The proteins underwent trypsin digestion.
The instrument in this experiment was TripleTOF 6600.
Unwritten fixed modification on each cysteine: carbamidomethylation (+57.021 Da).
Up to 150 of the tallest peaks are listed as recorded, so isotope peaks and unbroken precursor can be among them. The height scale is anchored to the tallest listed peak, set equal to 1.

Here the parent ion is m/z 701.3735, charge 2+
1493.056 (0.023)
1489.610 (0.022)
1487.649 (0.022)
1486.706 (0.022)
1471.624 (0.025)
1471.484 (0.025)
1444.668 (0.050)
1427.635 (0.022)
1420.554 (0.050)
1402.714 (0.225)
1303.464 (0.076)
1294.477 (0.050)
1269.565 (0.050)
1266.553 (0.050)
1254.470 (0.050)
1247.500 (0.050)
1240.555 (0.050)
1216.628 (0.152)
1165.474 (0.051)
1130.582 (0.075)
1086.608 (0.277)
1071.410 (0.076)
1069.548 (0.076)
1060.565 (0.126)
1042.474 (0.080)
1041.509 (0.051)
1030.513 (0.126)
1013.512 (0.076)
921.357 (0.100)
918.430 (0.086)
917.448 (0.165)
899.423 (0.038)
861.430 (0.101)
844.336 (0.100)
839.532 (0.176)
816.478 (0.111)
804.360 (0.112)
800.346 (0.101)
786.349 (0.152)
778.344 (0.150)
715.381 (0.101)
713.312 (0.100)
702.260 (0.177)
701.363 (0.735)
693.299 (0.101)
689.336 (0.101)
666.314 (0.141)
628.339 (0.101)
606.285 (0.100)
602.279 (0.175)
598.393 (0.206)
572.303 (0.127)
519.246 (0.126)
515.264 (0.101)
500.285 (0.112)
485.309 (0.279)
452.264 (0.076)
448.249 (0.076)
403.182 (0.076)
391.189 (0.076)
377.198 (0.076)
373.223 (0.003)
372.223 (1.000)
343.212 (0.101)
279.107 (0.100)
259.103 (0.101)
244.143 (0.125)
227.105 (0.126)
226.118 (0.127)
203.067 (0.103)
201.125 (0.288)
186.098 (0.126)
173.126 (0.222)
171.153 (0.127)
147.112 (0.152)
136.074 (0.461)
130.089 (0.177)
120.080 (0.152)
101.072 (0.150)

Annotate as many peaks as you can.
147.112 y1 +K
372.223 y3 +PQ
485.309 y4 +I
598.393 y5 +I
839.532 y7 +QI
500.285 y8^2 +C
1086.608 y9 +S
203.067 b2 +DS
403.182 b4 +LS
804.360 b7 +CQI
917.448 b8 +I
1030.513 b9 +I
130.089 y1-NH3
786.349 b7-H2O
899.423 b8-H2O
1013.512 b9-NH3
515.264 internal-CQII
101.072 imm(Q)
373.223 y3 M+1

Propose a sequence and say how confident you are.
DSLSCQIIIPQK 99%

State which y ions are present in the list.
y1, y3, y4, y5, y7, y8 and y9.

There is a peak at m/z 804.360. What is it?
The ion b7 accounts for m/z 804.360: the first 7 residues (DSLSCQI), charge 1+.

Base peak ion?
m/z 372.223 corresponds to y3, i.e. the last 3 residues (PQK), charge 1+.

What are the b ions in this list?
b2, b4, b7, b8 and b9.